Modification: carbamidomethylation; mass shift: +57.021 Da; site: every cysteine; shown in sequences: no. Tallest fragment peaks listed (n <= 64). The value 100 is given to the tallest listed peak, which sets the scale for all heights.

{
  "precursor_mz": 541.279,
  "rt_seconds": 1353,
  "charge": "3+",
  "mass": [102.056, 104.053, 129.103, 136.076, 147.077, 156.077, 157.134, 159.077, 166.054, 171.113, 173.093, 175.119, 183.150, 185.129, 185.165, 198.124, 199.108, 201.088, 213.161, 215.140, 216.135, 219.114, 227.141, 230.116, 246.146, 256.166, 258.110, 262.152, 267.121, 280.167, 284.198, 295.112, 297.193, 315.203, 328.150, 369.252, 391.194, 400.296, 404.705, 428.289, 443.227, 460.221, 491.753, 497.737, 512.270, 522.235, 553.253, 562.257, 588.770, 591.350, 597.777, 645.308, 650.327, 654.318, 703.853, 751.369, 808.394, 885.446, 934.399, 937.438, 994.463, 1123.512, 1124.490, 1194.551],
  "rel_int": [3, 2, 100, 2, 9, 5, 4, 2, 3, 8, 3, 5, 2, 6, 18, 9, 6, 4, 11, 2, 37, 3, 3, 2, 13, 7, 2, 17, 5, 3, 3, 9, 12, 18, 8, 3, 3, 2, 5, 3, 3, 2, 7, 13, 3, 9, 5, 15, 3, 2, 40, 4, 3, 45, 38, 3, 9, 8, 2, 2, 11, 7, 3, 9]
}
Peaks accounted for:
102.06  E immonium
104.05  M immonium
157.13  IA-CO internal
159.08  GT internal
173.09  AE-CO internal
175.12  y1
185.13  IA internal
185.17  VI-CO internal
198.12  b2-H2O
199.11  b2-NH3
201.09  AE internal
213.16  VI internal
216.14  b2
258.11  AEG internal
262.15  y2
284.20  VIA internal
297.19  b3-H2O
315.20  b3
391.19  y3
400.30  a4
404.71  y7++
428.29  b4
460.22  y8-H2O++
497.74  y9++
512.27  y14+++
522.24  y4
553.25  y10-H2O++
562.26  y10++
588.77  y11-H2O++
597.78  y11++
645.31  y12-H2O++
650.33  y5
654.32  y12++
703.85  y13++
808.39  y7
937.44  y8
994.46  y9
1123.51  y10
1194.55  y11
Peptide: SKVIAEGEGTKMESR (prob. 99%)
Theoretical neutral mass: 1620.8141 Da
Explained intensity: 65%
Precursor neutral mass: 1620.815 Da
Stretches of unproven order: G9-T10

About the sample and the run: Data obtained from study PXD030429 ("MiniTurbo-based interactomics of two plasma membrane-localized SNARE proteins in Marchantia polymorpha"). The sample was prepared from Marchantia polymorpha. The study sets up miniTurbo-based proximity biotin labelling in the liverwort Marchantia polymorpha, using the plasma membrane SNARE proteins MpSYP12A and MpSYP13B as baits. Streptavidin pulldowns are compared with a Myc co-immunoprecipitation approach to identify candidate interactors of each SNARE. Enzyme used for proteolysis: trypsin. Fragmentation by HCD; spectra measured on Q Exactive.